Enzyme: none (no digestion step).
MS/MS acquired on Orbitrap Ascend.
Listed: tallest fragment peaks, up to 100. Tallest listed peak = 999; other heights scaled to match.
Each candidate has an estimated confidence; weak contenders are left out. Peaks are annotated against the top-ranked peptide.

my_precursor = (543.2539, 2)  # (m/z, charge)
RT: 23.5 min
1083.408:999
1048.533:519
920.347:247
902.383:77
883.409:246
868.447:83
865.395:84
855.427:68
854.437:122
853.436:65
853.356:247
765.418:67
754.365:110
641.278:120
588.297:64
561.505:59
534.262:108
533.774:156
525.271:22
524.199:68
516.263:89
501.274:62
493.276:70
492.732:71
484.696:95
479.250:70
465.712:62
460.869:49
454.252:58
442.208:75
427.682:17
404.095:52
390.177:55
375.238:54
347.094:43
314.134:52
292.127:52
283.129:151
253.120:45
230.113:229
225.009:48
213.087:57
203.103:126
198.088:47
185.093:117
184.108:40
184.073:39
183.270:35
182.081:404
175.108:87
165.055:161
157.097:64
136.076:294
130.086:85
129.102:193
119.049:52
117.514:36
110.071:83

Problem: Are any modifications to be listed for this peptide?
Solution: No, none.

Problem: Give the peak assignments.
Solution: {"y1": 182.081, "imm Y": 136.076, "y7": 883.409, "b2": 203.103, "y5": 641.278, "b2-H2O": 185.093, "y6": 754.365, "a2": 175.108, "y7-H2O": 865.395, "imm H": 110.071, "y7²⁺": 442.208, "y8²⁺": 492.732, "y3": 390.177, "b3-H2O": 314.134, "y2": 253.120}

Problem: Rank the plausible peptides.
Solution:
  TTELNHHAY	0.99

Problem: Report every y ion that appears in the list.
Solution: y1, y2, y3, y5, y6, y7 and y8.

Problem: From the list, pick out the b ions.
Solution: b2.